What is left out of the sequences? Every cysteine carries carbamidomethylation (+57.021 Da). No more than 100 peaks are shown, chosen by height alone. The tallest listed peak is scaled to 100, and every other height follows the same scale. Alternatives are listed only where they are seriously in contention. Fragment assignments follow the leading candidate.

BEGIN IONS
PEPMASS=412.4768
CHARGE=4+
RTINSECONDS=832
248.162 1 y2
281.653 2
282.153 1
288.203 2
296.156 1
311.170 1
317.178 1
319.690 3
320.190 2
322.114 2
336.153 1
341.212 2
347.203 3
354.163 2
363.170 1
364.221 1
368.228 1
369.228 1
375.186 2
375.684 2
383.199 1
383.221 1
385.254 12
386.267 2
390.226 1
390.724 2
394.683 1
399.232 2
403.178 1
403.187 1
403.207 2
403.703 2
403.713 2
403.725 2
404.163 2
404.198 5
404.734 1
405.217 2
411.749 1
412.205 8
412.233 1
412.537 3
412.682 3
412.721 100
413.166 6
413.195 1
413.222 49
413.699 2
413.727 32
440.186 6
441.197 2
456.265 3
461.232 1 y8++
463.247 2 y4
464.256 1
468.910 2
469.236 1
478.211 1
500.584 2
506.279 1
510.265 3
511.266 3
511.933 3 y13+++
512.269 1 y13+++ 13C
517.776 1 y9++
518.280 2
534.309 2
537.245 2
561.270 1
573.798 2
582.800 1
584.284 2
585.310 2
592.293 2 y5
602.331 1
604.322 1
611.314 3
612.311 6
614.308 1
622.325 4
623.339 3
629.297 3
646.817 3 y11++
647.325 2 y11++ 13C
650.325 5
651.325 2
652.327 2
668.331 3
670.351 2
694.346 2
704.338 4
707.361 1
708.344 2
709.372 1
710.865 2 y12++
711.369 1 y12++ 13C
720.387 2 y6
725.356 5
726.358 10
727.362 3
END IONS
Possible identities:
1) LLKEELSNKESQTK (0.90)
Formula: C70H123N19O26
Backbone bonds with an ion: 9 of 13
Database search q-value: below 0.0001
From protein: ATP synthase subunit b (atpF, A0ABY0LBT2)
Location: 141-154
Neutral mass: 1645.878 Da
Residues whose order the peaks leave open: S7-N8, S11-Q12, T13-K14

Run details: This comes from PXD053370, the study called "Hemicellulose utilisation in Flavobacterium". Species sampled: Flavobacterium sp. F52. Cultures harvested at mid-late growth, lysed by boiling in LDS buffer, single SDS-PAGE gel band excised, reduced/alkylated, trypsin digested; nanoLC-ESI-MS/MS on Orbitrap Fusion, 60 min gradient, 25 cm column; MaxQuant LFQ. Conditions of this sample: material: whole cells; medium: minimal A medium with glucose. Cleaved with trypsin. Mass spectrometer used: Orbitrap Fusion.